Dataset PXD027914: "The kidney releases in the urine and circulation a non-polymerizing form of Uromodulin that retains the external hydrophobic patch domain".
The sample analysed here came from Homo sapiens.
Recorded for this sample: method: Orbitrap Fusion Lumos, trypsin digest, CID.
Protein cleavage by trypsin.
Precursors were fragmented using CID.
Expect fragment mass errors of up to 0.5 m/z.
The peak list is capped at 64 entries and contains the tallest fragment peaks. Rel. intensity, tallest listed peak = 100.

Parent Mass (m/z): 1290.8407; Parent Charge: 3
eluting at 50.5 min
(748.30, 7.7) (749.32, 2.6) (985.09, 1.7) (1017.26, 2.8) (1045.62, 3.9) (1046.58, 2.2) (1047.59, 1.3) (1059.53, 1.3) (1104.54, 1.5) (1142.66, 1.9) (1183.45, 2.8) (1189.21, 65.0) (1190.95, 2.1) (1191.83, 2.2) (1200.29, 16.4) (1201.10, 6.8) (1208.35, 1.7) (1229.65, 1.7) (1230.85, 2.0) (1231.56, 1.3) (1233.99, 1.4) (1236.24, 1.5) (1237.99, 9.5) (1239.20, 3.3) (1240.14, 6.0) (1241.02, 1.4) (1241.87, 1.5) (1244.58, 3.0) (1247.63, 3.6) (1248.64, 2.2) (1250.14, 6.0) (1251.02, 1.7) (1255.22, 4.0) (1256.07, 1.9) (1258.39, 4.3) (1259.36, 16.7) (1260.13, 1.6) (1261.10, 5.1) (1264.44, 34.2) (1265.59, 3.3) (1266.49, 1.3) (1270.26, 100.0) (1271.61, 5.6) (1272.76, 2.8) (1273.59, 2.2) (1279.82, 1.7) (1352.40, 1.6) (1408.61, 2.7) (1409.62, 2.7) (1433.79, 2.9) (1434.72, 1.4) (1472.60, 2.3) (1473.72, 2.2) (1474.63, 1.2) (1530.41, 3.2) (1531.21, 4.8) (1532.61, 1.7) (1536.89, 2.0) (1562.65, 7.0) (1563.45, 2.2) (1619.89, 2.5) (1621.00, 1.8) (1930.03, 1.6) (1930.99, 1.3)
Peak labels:
- 748.30: b6
- 749.32: b6 isotope
- 1189.21: y18^2+
- 1190.95: b19-H2O^2+
- 1200.29: b19^2+
- 1264.44: b10 or b20^2+
- 1472.60: y11
- 1473.72: y11 isotope
- 1619.89: y25^2+
Top hit: SRTC[+57.0215]QDINEC[+57.0215]ETTNEC[+57.0215]REDEM[+15.9949]C[+57.0215]WNYHGGFR, 90%
Formula: C153H228N50O59S5
Calculated mass: 3869.4981 Da
Mass error: +0.6 ppm
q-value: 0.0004
Source protein: EGF-containing fibulin-like extracellular matrix protein 1 (EFEMP1, Q12805)
Taxon: Homo sapiens